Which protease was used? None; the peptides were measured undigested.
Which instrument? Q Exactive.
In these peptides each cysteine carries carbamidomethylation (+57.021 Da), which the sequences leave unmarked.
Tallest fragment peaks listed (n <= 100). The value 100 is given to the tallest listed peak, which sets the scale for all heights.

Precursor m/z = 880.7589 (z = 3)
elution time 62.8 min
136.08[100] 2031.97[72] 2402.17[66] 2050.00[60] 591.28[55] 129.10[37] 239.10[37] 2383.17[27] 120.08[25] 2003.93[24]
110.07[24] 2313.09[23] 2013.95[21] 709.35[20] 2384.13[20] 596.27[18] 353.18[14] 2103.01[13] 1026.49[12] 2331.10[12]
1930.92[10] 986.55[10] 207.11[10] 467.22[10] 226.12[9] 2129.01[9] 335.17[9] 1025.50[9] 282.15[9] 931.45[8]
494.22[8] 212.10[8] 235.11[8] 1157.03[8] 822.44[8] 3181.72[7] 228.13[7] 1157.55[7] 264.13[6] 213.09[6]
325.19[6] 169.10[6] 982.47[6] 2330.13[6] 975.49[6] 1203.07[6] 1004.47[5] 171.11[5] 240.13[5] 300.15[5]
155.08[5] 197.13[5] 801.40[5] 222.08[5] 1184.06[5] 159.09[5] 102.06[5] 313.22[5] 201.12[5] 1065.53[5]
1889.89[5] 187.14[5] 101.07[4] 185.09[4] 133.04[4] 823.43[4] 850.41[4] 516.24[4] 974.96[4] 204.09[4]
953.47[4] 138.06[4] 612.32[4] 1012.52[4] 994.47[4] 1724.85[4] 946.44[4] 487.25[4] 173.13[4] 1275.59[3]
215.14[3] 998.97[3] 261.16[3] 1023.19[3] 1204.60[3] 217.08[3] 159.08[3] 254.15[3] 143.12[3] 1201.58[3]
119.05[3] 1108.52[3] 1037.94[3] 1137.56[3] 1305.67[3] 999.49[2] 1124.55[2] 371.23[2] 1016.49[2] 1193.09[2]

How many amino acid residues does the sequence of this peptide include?
The peptide is 24 residues long.

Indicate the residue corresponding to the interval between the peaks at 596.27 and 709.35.
That is a gap of 113.08, so it matches leucine or isoleucine (L/I) (residue mass 113.08).

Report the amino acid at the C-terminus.
Glycine, written G.

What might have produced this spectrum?
(ac)-STVHEILCKLSLEGDHSTPPSAYG [almost certain, 99%]

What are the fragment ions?
* 239.10 = y2
* 494.22 = y5
* 591.28 = y6
* 467.22 = b4
* 596.27 = b5
* 709.35 = b6
* 822.44 = b7
* 982.47 = b8
* 612.32 = b10(2+)
* 1724.85 = b15
* 931.45 = b16(2+)
* 974.96 = b17(2+)
* 2050.00 = b18
* 1025.50 = b18(2+)
* 2331.10 = b21
* 2402.17 = b22
* 1201.58 = b22(2+)
* 213.09 = b2-H2O
* 1930.92 = b17-H2O
* 2031.97 = b18-H2O
* 1016.49 = b18-H2O(2+)
* 2129.01 = b19-H2O
* 1065.53 = b19-NH3(2+)
* 2313.09 = b21-H2O
* 1157.55 = b21-NH3(2+)
* 2384.13 = b22-H2O
* 1193.09 = b22-NH3(2+)
* 102.06 = a1
* 159.08 = SA internal
* 173.13 = TV-CO internal
* 185.09 = PS internal
* 201.12 = TV internal
* 207.11 = AY-CO internal
* 235.11 = AY internal
* 264.13 = PPS-H2O internal
* 282.15 = PPS internal
* 300.15 = LEG internal
* 353.18 = PPSA internal
* 516.24 = PPSAY internal
* 110.07 = imm. H
* 133.04 = imm. C(cam)
* 136.08 = imm. Y

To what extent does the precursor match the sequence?
Computed m/z 880.7585, giving +0.4 ppm error.

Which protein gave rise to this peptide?
Annexin A2 (Anxa2, P07356), residues 2 to 25.

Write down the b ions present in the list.
b4, b5, b6, b7, b8, b10, b15, b16, b17, b18, b21 and b22.